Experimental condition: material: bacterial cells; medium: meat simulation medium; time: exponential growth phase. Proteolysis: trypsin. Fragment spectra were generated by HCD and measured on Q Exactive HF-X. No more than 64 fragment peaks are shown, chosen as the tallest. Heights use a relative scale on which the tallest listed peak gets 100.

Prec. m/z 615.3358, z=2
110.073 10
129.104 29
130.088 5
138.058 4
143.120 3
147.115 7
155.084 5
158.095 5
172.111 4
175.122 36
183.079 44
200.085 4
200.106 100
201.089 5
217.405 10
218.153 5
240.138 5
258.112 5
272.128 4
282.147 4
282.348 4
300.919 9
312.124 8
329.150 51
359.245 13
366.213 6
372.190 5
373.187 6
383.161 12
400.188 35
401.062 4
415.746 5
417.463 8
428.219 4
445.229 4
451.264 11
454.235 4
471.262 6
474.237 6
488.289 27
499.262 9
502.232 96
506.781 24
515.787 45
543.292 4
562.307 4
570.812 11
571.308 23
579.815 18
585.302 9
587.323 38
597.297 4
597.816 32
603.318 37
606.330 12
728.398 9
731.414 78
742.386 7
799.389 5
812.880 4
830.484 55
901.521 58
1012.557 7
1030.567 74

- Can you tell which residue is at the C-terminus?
  Arginine (R)

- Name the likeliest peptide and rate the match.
  AQEAVKDEAIR (0.99)

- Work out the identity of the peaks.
  158.095 -> y1-17, 172.111 -> a2, 175.122 -> y1, 183.079 -> b2-17, 200.106 -> b2, 201.089 -> internal-EA, 258.112 -> internal-QE, 312.124 -> b3-17, 329.150 -> b3, 359.245 -> y3, 366.213 -> y6(2+), 372.190 -> a4, 383.161 -> b4-17, 400.188 -> b4, 415.746 -> y7(2+), 428.219 -> internal-QEAV, 451.264 -> y8(2+), 471.262 -> y4-17, 488.289 -> y4, 499.262 -> b5, 506.781 -> y9-18(2+), 515.787 -> y9(2+), 570.812 -> y10-18(2+), 571.308 -> y10-17(2+), 579.815 -> y10(2+), 585.302 -> y5-18, 603.318 -> y5, 606.330 -> precursor-18(2+), 731.414 -> y6, 742.386 -> b7, 830.484 -> y7, 901.521 -> y8, 1012.557 -> y9-18, 1030.567 -> y9